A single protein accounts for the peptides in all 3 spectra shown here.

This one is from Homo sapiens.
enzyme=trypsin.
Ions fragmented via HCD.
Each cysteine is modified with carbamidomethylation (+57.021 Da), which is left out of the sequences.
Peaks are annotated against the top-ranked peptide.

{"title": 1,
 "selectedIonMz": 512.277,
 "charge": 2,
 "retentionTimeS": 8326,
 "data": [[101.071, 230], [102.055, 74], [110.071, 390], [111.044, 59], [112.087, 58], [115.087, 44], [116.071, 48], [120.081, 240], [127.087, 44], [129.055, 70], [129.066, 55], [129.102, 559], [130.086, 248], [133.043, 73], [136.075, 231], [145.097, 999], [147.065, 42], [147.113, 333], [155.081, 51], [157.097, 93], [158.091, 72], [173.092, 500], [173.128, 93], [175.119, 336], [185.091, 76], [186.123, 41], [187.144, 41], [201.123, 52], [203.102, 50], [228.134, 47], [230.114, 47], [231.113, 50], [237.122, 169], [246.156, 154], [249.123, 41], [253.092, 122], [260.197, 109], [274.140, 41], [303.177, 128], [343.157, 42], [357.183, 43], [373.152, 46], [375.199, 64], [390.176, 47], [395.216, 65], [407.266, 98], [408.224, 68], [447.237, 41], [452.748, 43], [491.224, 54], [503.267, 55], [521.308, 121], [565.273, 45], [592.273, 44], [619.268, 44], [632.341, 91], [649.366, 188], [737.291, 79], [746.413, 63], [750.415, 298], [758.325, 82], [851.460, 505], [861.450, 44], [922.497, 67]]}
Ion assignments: 101.071 = imm Q, 120.081 = imm F, 129.102 = y1-H2O+, 130.086 = y1-NH3+, 145.097 = a2+, 147.113 = y1+, 155.081 = b2-H2O+, 173.092 = b2+, 185.091 = internal TT-H2O, 203.102 = internal TT, 230.114 = internal TQ, 260.197 = y2+, 274.140 = b3+, 375.199 = internal NFL, 390.176 = internal QNF, 407.266 = y3+, 452.748 = y8-H2O++, 491.224 = internal TQNF, 503.267 = parent-H2O++, 521.308 = y4+, 632.341 = y5-NH3+, 649.366 = y5+, 750.415 = y6+, 851.460 = y7+, 922.497 = y8+
Best candidate: TATTQNFLK
Confidence in the match: 99%

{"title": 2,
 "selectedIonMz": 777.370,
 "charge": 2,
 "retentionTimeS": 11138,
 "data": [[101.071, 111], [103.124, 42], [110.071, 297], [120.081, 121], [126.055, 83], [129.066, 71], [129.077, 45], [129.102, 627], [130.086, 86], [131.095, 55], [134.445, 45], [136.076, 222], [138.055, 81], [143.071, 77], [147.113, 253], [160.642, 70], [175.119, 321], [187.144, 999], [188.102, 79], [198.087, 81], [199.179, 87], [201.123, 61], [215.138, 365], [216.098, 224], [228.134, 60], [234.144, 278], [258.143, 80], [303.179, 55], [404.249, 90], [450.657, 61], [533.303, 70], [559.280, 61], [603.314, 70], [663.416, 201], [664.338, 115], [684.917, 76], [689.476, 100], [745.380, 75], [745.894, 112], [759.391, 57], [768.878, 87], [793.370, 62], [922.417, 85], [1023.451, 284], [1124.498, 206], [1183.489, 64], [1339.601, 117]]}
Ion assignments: 129.102 = y1-H2O+, 130.086 = y1-NH3+, 147.113 = y1+, 187.144 = a2+, 188.102 = internal NT-CO, 198.087 = internal NT-H2O, 215.138 = b2+, 216.098 = internal NT, 228.134 = internal LN, 234.144 = y2+, 258.143 = internal AVS, 404.249 = y4+, 664.338 = y6+, 793.370 = y7+, 922.417 = y8+, 1339.601 = y12+
Best candidate: TLNTTTEEMEAVSK
Confidence in the match: 99%

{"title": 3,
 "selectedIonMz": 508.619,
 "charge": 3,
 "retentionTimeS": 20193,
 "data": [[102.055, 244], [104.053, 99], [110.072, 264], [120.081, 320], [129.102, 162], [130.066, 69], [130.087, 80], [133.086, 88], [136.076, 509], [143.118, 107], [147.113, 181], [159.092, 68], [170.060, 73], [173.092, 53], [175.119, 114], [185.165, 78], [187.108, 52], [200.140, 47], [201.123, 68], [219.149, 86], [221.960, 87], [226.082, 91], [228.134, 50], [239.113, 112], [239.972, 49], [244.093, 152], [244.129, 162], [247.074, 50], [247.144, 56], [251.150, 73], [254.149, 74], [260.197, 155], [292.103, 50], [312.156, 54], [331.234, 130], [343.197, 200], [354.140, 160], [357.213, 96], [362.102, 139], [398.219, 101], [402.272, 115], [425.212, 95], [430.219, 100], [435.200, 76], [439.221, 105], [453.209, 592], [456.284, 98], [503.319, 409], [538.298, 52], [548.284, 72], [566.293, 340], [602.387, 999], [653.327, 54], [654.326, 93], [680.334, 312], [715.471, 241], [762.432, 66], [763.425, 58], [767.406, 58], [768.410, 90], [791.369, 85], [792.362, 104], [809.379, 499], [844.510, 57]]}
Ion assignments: 102.055 = imm E, 110.072 = imm H, 129.102 = y1-H2O+, 130.087 = y1-NH3+, 147.113 = y1+, 173.092 = internal TA, 200.140 = internal LN-CO, 201.123 = internal VT, 226.082 = internal NE-H2O, 228.134 = internal LN, 239.113 = b2+, 244.093 = internal NE, 244.129 = internal TAA, 260.197 = y2+, 331.234 = y3+, 343.197 = internal VTAA, 354.140 = b3+, 357.213 = internal TAAI, 402.272 = y4+, 425.212 = a4+, 435.200 = b4-H2O+, 453.209 = b4+, 503.319 = y5+, 538.298 = a5+, 548.284 = b5-H2O+, 566.293 = b5+, 602.387 = y6+, 680.334 = b6+, 715.471 = y7+, 791.369 = b7-H2O+, 809.379 = b7+, 844.510 = y8+
Best candidate: HTDVLNEIVTAAIK
Confidence in the match: 99%

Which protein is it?
Dynein axonemal heavy chain 10 (DNAH10, Q8IVF4).